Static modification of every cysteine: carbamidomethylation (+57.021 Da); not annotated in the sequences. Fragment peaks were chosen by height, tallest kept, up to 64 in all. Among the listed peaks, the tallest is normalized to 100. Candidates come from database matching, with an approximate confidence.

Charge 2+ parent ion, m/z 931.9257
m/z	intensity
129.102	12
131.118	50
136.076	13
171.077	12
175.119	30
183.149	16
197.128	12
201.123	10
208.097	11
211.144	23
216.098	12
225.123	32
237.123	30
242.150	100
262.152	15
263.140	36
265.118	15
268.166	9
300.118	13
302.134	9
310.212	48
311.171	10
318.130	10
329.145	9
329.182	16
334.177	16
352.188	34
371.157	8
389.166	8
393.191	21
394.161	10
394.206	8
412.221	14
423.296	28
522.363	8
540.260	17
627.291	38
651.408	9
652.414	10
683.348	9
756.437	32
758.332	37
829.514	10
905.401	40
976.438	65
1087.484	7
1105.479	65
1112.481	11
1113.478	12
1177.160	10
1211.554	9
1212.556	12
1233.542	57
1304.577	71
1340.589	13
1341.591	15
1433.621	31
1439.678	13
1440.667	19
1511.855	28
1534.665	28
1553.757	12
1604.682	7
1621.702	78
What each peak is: 175.119 [y1] | 262.152 [y2] | 393.191 [y3] | 540.260 [y4] | 627.291 [y5] | 758.332 [y6] | 905.401 [y7] | 976.438 [y8] | 1105.479 [y9] | 1233.542 [y10] | 1304.577 [y11] | 1433.621 [y12] | 1534.665 [y13] | 1621.702 [y14] | 242.150 [b2] | 329.182 [b3] | 1604.682 [y14-NH3] | 225.123 [b2-NH3] | 311.171 [b3-H2O] | 412.221 [b4-H2O] | 216.098 [int QS] | 300.118 [int STE-H2O] | 302.134 [int TEA] | 318.130 [int STE] | 329.145 [int EAQ] | 389.166 [int STEA]
Best hit: LQSTEAQEAFMSFMSR
Match confidence: 0.99
Calculated monoisotopic mass: 1861.8339 Da
Precursor mass error: +1.6 ppm
Backbone bonds with an ion: 14 of 15
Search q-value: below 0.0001
Source protein: Enoyl-CoA hydratase/isomerase family protein (MXAN_7157, Q1CWF3)
Neutral mass: 1861.837 Da

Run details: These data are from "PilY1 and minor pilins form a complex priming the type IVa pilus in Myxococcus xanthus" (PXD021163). Organism: Myxococcus xanthus DK 1622. The sample: strain: DK1622 derivative. Protein cleavage by trypsin. Instrument = Q Exactive.